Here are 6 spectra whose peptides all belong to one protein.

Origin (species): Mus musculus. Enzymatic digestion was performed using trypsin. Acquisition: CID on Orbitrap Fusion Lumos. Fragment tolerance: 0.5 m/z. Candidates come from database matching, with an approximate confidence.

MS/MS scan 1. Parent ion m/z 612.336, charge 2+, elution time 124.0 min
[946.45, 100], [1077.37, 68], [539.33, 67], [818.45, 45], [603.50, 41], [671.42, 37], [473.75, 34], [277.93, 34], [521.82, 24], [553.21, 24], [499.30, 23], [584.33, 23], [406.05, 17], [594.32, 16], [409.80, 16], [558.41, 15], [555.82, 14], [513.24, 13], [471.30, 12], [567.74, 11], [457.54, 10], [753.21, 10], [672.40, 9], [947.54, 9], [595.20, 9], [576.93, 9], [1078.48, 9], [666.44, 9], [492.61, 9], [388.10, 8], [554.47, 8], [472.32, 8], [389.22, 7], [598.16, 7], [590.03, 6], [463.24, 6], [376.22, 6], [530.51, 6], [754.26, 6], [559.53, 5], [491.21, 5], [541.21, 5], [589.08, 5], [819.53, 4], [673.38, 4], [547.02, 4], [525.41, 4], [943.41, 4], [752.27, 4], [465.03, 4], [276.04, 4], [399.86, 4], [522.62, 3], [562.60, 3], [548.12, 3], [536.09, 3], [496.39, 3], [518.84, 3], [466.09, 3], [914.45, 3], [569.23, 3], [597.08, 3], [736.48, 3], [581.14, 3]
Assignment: (+229.16)-GLASLFQMQ - 99%
Annotation: 277.93 is y2; 388.10 is y3-18; 406.05 is y3; 471.30 is b3; 536.09 is y4-17; 553.21 is y4; 558.41 is b4; 559.53 is b4 M+1; 603.50 is p-18^2; 666.44 is y5; 671.42 is b5; 672.40 is b5 M+1; 753.21 is y6; 754.26 is y6 M+1; 818.45 is b6; 819.53 is b6 M+1; 946.45 is b7; 947.54 is b7 M+1; 1077.37 is b8; 1078.48 is b8 M+1

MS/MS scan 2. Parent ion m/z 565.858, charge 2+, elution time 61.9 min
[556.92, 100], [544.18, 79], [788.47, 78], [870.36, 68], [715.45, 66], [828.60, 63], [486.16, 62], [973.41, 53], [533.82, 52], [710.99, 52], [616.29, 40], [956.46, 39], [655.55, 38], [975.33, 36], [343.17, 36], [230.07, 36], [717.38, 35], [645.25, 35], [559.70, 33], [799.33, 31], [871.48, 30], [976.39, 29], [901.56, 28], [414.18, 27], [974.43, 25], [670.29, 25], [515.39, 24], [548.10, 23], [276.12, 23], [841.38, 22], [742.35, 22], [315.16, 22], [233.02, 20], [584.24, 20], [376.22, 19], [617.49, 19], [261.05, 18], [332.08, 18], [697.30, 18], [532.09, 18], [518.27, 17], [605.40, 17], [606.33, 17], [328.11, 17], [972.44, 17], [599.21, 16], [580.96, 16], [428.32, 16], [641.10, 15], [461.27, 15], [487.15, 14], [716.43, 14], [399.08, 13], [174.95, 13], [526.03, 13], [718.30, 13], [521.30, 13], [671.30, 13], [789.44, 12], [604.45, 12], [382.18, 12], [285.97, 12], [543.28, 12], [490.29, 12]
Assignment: (+229.16)-LATTVLQR - 99%
Annotation: 174.95 is y1; 315.16 is a1; 343.17 is b1; 414.18 is b2; 515.39 is b3 or y4; 556.92 is p-18^2; 616.29 is y5; 617.49 is y5 M+1; 697.30 is b5-18; 715.45 is b5; 716.43 is b5 M+1; 717.38 is y6; 718.30 is y6 M+1; 788.47 is y7; 789.44 is y7 M+1; 828.60 is b6; 956.46 is b7

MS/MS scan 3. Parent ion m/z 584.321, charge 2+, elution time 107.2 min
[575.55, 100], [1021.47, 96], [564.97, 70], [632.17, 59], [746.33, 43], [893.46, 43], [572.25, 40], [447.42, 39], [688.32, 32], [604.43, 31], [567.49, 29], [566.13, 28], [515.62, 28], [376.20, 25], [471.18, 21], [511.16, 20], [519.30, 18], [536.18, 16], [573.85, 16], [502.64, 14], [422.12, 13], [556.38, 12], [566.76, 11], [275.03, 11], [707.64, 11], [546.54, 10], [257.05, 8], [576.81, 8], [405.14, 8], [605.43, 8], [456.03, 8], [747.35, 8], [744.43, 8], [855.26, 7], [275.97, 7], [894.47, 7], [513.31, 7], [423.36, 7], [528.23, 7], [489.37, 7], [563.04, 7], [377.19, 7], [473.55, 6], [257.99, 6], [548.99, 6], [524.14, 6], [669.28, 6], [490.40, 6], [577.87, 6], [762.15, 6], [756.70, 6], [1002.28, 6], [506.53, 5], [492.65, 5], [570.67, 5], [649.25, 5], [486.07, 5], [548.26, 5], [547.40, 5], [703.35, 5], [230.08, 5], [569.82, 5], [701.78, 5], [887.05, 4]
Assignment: (+229.16)-AFALNFQQ - 99%
Annotation: 257.05 is y2-18; 275.03 is y2; 405.14 is y3-17; 422.12 is y3; 519.30 is b3; 536.18 is y4; 575.55 is p-18^2; 632.17 is b4; 649.25 is y5; 703.35 is y6-17; 746.33 is b5; 747.35 is b5 M+1; 893.46 is b6; 894.47 is b6 M+1; 1021.47 is b7

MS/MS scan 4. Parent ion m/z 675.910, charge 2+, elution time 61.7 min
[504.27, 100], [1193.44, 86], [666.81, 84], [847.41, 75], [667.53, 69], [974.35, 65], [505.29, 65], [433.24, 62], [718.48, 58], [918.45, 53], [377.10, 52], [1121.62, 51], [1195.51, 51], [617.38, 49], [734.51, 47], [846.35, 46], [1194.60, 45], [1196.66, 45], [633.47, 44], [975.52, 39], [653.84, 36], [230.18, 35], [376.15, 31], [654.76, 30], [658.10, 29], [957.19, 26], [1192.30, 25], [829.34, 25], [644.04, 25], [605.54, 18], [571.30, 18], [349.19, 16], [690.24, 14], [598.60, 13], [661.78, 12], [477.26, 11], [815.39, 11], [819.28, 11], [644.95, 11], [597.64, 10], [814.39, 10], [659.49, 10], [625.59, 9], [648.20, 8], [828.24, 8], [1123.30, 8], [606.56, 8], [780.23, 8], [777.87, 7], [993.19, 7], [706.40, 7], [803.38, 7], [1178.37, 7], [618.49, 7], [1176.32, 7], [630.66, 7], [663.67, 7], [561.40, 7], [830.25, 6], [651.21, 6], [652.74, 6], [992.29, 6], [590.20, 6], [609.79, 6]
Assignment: (+229.16)-FQQTIAGK(+229.16) - 99%
Annotation: 349.19 is a1; 376.15 is y1; 377.10 is b1; 433.24 is y2; 477.26 is a2; 504.27 is y3; 605.54 is a3; 617.38 is y4; 618.49 is y4 M+1; 633.47 is b3; 666.81 is p-18^2; 706.40 is a4; 718.48 is y5; 734.51 is b4; 829.34 is b5-18 or y6-17; 846.35 is y6; 847.41 is b5; 918.45 is b6; 974.35 is y7

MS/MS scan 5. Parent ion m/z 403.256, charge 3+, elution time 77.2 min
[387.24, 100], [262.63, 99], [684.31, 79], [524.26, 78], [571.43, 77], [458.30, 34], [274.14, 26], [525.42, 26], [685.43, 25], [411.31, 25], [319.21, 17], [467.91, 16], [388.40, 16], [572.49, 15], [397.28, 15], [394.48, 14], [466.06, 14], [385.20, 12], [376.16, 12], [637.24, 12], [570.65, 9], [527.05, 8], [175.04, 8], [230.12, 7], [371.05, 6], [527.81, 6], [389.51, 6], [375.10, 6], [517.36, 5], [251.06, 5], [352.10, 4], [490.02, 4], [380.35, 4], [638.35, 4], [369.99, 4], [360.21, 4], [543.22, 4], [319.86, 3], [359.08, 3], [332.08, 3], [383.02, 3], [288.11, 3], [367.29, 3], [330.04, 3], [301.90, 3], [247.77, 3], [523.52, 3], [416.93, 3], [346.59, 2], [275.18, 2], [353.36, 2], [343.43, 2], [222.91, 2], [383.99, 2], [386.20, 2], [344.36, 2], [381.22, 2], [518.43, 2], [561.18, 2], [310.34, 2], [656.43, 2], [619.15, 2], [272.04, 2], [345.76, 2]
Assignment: (+229.16)-PMLLHLVR - 99%
Annotation: 175.04 is y1; 262.63 is y4^2; 274.14 is y2; 319.21 is y5^2; 376.16 is y6^2; 387.24 is y3; 388.40 is y3 M+1; 397.28 is p-18^3; 411.31 is b5^2; 458.30 is b2; 467.91 is b6^2; 517.36 is b7^2; 524.26 is y4; 525.42 is y4 M+1; 571.43 is b3; 572.49 is b3 M+1; 637.24 is y5; 638.35 is y5 M+1; 684.31 is b4; 685.43 is b4 M+1

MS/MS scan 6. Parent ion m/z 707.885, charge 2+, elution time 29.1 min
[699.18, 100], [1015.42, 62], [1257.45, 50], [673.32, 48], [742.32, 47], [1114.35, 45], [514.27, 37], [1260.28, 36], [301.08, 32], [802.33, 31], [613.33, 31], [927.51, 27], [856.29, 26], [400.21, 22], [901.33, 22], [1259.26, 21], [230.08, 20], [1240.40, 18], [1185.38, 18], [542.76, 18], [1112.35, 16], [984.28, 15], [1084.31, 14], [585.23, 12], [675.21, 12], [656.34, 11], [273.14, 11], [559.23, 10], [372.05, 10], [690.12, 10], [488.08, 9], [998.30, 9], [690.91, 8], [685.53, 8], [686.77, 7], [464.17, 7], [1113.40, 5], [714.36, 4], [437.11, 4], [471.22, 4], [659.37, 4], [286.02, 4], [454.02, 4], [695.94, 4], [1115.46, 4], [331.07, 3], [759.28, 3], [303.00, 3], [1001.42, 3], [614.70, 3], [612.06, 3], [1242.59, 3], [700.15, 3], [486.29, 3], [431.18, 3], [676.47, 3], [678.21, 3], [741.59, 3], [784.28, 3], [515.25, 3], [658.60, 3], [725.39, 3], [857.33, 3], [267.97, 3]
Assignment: (+229.16)-AVNVENAGQQR - 99%
Annotation: 273.14 is a1; 286.02 is y2-17; 301.08 is b1; 303.00 is y2; 372.05 is a2; 400.21 is b2; 431.18 is y3; 471.22 is y4-17; 486.29 is a3; 488.08 is y4; 514.27 is b3; 515.25 is b3 M+1; 559.23 is y5; 585.23 is a4; 613.33 is b4; 656.34 is y6-17; 673.32 is y6; 699.18 is p-18^2; 714.36 is a5; 725.39 is b5-17; 742.32 is b5; 784.28 is y7-18; 802.33 is y7; 856.29 is b6; 857.33 is b6 M+1; 901.33 is y8; 927.51 is b7; 984.28 is b8; 998.30 is y9-17; 1015.42 is y9; 1112.35 is b9; 1113.40 is b9 M+1; 1114.35 is y10; 1115.46 is y10 M+1; 1240.40 is b10

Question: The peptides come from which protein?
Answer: Microsomal triglyceride transfer protein large subunit (Mttp, O08601).

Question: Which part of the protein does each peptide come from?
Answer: AVNVENAGQQR (86-96), PMLLHLVR (122-129), GLASLFQMQ (151-159), AFALNFQQ (237-244), FQQTIAGK (242-249), LATTVLQR (503-510).

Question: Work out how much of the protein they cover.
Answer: 49 of its 894 residues (5%).